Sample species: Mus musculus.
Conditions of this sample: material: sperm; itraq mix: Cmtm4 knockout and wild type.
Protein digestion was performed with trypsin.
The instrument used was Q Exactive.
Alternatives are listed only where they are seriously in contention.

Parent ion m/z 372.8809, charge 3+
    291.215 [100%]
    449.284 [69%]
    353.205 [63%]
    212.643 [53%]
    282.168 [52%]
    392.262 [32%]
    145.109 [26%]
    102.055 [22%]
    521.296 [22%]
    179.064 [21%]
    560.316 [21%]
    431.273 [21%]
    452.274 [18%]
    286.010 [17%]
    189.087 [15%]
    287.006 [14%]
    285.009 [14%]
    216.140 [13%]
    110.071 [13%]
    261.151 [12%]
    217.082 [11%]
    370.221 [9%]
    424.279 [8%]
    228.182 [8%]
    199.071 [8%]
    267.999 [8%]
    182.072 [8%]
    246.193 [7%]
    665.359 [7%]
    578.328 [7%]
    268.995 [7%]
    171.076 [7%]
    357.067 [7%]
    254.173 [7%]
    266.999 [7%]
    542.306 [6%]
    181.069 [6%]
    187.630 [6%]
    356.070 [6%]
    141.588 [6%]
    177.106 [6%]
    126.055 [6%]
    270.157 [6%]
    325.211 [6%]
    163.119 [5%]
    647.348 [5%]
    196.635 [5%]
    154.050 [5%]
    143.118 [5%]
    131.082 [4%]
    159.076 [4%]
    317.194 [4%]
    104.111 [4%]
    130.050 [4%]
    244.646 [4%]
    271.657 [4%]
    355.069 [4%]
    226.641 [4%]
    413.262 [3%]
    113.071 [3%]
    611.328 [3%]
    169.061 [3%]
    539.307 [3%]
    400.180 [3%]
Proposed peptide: [iTRAQ4plex]-HAVSEGTK[iTRAQ4plex]
Posterior probability: 99%
Lower-ranked matches: none
PTMs: an iTRAQ 4-plex tag on the N-terminus and an iTRAQ 4-plex tag on K8 | Formula: C42[13C]6H81N13[15N]2O15 | Calculated mass: 1115.6179 Da | Intensity explained: 69% | Backbone bonds with an ion: 7 of 7 | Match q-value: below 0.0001 | Measured neutral mass: 1115.621 Da
Assignments:
    291.215 [100%] [y1+]
    449.284 [69%] [y3+]
    353.205 [63%] [b2+]
    212.643 [53%] [n/a]
    282.168 [52%] [b1+]
    392.262 [32%] [y2+]
    145.109 [26%] [tag ion]
    102.055 [22%] [imm(E)]
    521.296 [22%] [b4-H2O+]
    179.064 [21%] [n/a]
    560.316 [21%] [y4-H2O+]
    431.273 [21%] [y3-H2O+]
    452.274 [18%] [b3+]
    286.010 [17%] [n/a]
    189.087 [15%] [int(SE-CO)]
    287.006 [14%] [n/a]
    285.009 [14%] [n/a]
    216.140 [13%] [y3-H2O++]
    110.071 [13%] [imm(H)]
    261.151 [12%] [b4-H2O++]
    217.082 [11%] [int(SE)]
    370.221 [9%] [n/a]
    424.279 [8%] [a3+]
    228.182 [8%] [n/a]
    199.071 [8%] [int(SE-H2O)]
    267.999 [8%] [n/a]
    182.072 [8%] [n/a]
    246.193 [7%] [n/a]
    665.359 [7%] [y5+]
    578.328 [7%] [y4+]
    268.995 [7%] [n/a]
    171.076 [7%] [n/a]
    357.067 [7%] [n/a]
    254.173 [7%] [a1+]
    266.999 [7%] [n/a]
    542.306 [6%] [n/a]
    181.069 [6%] [n/a]
    187.630 [6%] [y2-H2O++]
    356.070 [6%] [n/a]
    141.588 [6%] [b1++]
    177.106 [6%] [b2++]
    126.055 [6%] [n/a]
    270.157 [6%] [b4++]
    325.211 [6%] [a2+]
    163.119 [5%] [n/a]
    647.348 [5%] [y5-H2O+]
    196.635 [5%] [y2++]
    154.050 [5%] [n/a]
    143.118 [5%] [n/a]
    131.082 [4%] [int(GT-CO)]
    159.076 [4%] [int(GT)]
    317.194 [4%] [n/a]
    104.111 [4%] [n/a]
    130.050 [4%] [n/a]
    244.646 [4%] [n/a]
    271.657 [4%] [n/a]
    355.069 [4%] [n/a]
    226.641 [4%] [b3++]
    413.262 [3%] [n/a]
    113.071 [3%] [n/a]
    611.328 [3%] [n/a]
    169.061 [3%] [n/a]
    539.307 [3%] [b4+]
    400.180 [3%] [n/a]